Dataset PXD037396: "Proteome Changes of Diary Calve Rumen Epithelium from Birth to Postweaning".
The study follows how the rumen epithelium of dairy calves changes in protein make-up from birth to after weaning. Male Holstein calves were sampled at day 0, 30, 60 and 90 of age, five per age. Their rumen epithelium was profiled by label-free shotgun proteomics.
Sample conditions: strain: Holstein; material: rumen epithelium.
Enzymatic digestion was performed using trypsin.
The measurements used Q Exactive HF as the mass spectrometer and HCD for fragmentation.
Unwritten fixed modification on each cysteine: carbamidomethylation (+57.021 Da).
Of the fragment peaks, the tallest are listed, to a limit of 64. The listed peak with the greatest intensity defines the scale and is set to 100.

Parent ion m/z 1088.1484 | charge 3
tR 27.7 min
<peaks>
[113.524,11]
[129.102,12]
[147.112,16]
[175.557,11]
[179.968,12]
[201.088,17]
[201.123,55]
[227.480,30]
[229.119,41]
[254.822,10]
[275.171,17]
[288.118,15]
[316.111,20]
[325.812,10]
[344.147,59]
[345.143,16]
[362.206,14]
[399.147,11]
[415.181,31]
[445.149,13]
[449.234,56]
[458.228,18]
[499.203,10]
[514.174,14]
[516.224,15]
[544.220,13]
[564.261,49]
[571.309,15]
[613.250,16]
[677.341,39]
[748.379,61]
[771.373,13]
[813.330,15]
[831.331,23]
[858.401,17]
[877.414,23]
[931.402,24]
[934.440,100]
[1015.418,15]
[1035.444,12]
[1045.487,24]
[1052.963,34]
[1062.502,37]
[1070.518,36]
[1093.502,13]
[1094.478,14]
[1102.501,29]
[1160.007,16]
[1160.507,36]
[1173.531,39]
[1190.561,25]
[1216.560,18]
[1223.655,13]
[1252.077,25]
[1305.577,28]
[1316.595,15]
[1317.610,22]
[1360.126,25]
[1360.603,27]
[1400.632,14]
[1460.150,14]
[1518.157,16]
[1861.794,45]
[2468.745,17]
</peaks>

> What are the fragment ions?
129.10: y1-H2O, 147.11: y1, 201.09: int. AE, 201.12: a2, 229.12: b2, 275.17: y2, 288.12: int. AES, 316.11: int. EDA, 344.15: b3, 362.21: y3, 415.18: b4, 449.23: y4, 516.22: a5, 544.22: b5, 564.26: y5, 613.25: b6-H2O, 677.34: y6, 748.38: y7, 813.33: b8-H2O, 831.33: b8, 877.41: y8, 931.40: y17²⁺, 934.44: y9, 1045.49: y10-NH3, 1052.96: y19²⁺, 1062.50: y10, 1093.50: y20-H2O²⁺, 1102.50: y20²⁺, 1160.01: y21²⁺, 1160.51: y21²⁺ 13C, 1173.53: y11-NH3, 1190.56: y11, 1216.56: y22²⁺, 1252.08: y23²⁺, 1305.58: y12, 1316.60: y24²⁺, 1360.13: y25²⁺, 1460.15: y27²⁺, 1861.79: y17

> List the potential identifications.
VEDAESEALDVKDPSEENDQQGEALDSSQK (confidence 99%)